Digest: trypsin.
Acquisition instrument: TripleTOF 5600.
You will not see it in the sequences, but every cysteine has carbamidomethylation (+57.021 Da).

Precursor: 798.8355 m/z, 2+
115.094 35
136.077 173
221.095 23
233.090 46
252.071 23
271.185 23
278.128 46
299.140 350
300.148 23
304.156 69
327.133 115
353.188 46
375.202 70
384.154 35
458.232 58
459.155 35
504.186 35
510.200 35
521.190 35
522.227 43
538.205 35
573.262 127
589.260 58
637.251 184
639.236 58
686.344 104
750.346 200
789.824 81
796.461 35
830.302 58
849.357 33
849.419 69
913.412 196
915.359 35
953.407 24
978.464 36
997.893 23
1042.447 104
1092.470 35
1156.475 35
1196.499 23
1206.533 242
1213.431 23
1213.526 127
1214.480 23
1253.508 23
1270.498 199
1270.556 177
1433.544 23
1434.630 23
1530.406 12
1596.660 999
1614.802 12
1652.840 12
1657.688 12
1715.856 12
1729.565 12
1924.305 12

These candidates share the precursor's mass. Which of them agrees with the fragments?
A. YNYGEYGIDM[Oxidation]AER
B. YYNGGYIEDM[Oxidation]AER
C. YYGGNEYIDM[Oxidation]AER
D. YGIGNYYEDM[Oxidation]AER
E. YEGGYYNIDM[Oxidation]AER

YYGGNEYIDM[Oxidation]AER, labeled C. The counts of b and y ions that match are 6 for A, 8 for B, 12 for C, 5 for D and 5 for E.

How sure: very high, 99%
Fragment matches:
- 1596.660: precursor
- 299.140: a2
- 1206.533: y11-CH4SO
- 750.346: y6
- 913.412: y7
- 637.251: y5
- 1270.556: y11
- 136.077: imm. Y
- 573.262: y5-CH4SO
- 1213.526: y10
- 327.133: b2
- 686.344: y6-CH4SO
- 1042.447: y8
- 789.824: precursor-H2O^2
- 375.202: y3
- 304.156: y2
- 458.232: y4-CH4SO
- 830.302: b7-NH3
- 522.227: y4
- 384.154: b3
- 1156.475: y9
- 1196.499: y10-NH3
- 1253.508: y11-NH3